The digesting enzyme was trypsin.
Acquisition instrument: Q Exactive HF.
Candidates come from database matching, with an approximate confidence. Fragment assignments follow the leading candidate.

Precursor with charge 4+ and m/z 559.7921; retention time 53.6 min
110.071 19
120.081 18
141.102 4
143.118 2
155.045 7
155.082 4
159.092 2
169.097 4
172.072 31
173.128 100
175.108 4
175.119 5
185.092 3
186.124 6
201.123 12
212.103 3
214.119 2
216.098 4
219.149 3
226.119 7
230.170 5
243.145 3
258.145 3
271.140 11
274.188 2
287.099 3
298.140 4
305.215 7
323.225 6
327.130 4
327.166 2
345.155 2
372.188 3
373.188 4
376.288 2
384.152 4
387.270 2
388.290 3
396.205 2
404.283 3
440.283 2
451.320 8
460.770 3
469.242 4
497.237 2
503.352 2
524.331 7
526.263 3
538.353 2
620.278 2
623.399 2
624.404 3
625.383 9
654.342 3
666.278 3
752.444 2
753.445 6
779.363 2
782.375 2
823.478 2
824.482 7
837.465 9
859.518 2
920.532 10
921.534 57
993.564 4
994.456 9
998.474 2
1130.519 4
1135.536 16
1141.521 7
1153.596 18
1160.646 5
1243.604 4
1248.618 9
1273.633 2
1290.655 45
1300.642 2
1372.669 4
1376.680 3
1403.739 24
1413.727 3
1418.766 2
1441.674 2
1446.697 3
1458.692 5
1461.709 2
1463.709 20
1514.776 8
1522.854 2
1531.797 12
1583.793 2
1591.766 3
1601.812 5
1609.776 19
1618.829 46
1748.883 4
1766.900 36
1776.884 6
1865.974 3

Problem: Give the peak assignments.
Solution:
  110.071 immonium H
  120.081 immonium F
  172.072 internal-GN
  173.128 a2
  186.124 internal-NV-CO
  201.123 b2
  214.119 internal-NV
  216.098 internal-SQ
  258.145 b3
  271.140 internal-GNV
  305.215 cleaved tag
  372.188 b4
  451.320 y1
  538.353 y2
  625.383 y3
  837.465 y5
  993.564 y6
  1153.596 y7
  1273.633 y8-NH3
  1290.655 y8
  1403.739 y9
  1514.776 y10-NH3
  1531.797 y10
  1601.812 y11-NH3
  1618.829 y11
  1748.883 y12-NH3

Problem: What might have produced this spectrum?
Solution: SLGNVFSQIHC(cam)RPDSSK(tmtpro), almost certain

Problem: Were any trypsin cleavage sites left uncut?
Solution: There are none.

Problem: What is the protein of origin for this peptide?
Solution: Leucine-rich repeat-containing protein 7 (Lrrc7, P70587), residues 904 to 920 (not unique: other genes encoding it, 5).

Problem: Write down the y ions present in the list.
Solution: y1, y2, y3, y5, y6, y7, y8, y9, y10 and y11.